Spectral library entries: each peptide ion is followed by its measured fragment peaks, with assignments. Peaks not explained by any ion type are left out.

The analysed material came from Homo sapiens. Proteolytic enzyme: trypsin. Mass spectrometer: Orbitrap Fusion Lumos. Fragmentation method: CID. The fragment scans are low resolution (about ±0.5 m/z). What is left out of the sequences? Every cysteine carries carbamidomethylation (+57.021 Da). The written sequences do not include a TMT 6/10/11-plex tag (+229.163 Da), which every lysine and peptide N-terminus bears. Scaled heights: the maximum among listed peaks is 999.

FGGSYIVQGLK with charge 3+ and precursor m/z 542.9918
337.89 / 286 = y4++
376.34 / 673 = y1
387.23 / 104 = y5++
427.99 / 277 = b6++
444.16 / 280 = y6++
472.35 / 72 = y2-NH3
477.47 / 999 = b7++
489.46 / 314 = y2
490.46 / 68 = y2 isotope
525.25 / 281 = y7++
528.41 / 67 = y3-H2O
570.06 / 833 = b9++
588.36 / 150 = y9-H2O++
674.42 / 258 = y4
675.51 / 104 = y4 isotope
854.54 / 191 = b6
953.51 / 108 = b7
Estimated confidence: 99%

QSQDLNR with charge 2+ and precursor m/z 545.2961
175.11 / 41 = y1
330.24 / 31 = a1
358.27 / 77 = b1
385.28 / 36 = y3-NH3
402.32 / 687 = y3
403.27 / 48 = y3 isotope
445.24 / 33 = b2
536.60 / 440 = precursor-H2O++
573.29 / 51 = b3
688.36 / 999 = b4
689.26 / 80 = b4 isotope
732.41 / 109 = y6
801.45 / 128 = b5
915.52 / 110 = b6
Estimated confidence: 99%

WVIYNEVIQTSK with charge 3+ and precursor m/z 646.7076
376.34 / 757 = y1
463.32 / 644 = y2
564.40 / 543 = y3
567.39 / 845 = b7++
624.01 / 748 = b8++
628.46 / 506 = b3
674.41 / 302 = y4-H2O
687.85 / 172 = b9++
692.47 / 285 = y4
729.41 / 231 = b10-H2O++
738.39 / 999 = b10++
772.99 / 897 = b11-H2O++
781.98 / 466 = b11++
1034.53 / 321 = b6
1133.58 / 370 = b7
1246.68 / 219 = b8
Estimated confidence: 99%

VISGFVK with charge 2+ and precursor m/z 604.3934
301.27 / 211 = a1
329.26 / 580 = b1
376.25 / 297 = y1
414.39 / 77 = a2
442.32 / 341 = b2
475.32 / 226 = y2
476.15 / 30 = y2 isotope
529.37 / 191 = b3
568.39 / 28 = b4-H2O
586.44 / 245 = b4
595.45 / 147 = precursor-H2O++
622.44 / 113 = y3
679.45 / 300 = y4
705.49 / 46 = a5
733.46 / 247 = b5
766.50 / 711 = y5
832.50 / 262 = b6
861.47 / 31 = y6-H2O
879.59 / 999 = y6
880.52 / 76 = y6 isotope
Estimated confidence: 99%

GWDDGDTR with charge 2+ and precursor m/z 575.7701
276.18 / 518 = y2
448.24 / 75 = y4
473.26 / 10 = b2
563.29 / 88 = y5
566.85 / 41 = precursor-H2O++
588.27 / 119 = b3
703.30 / 166 = b4
875.43 / 999 = b6
876.46 / 49 = b6 isotope
976.44 / 14 = b7
Estimated confidence: 99%